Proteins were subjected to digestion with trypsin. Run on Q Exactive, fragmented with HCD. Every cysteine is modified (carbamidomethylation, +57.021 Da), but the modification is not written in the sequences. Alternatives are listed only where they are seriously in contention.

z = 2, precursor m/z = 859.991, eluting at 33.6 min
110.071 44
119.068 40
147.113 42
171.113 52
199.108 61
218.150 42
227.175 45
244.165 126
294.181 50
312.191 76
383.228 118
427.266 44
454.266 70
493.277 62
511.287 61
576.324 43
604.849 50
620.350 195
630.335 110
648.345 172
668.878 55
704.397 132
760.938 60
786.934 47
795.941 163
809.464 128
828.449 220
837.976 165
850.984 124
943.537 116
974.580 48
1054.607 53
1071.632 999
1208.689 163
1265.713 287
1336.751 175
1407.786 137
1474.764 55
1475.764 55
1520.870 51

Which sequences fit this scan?
TPIAAGHPSMNLLLRK
Match confidence: 99%

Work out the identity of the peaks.
immonium H: 110.07
y1: 147.11
a2: 171.11
b2: 199.11
int(LL): 227.18
b3-H2O: 294.18
b3: 312.19
b4: 383.23
b5: 454.27
b6-H2O: 493.28
b6: 511.29
y10++: 604.85
a7: 620.35
b7-H2O: 630.34
b7: 648.35
y12++: 668.88
y13++: 704.40
y14++: 760.94
b15++: 786.93
y15++: 809.46
p-H2O++: 850.98
y8: 974.58
y9-NH3: 1054.61
y9: 1071.63
y10: 1208.69
y11: 1265.71
y12: 1336.75
y13: 1407.79
y14: 1520.87

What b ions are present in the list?
b2, b3, b4, b5, b6, b7 and b15.

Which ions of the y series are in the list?
y1, y8, y9, y10, y11, y12, y13, y14 and y15.

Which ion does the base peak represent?
m/z 1071.632 is identified as y9, representing the last 9 residues (PSMNLLLRK), charge 1+.

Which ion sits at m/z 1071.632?
The ion y9 gives the peak at m/z 1071.632; it corresponds to the last 9 residues (PSMNLLLRK), charge 1+.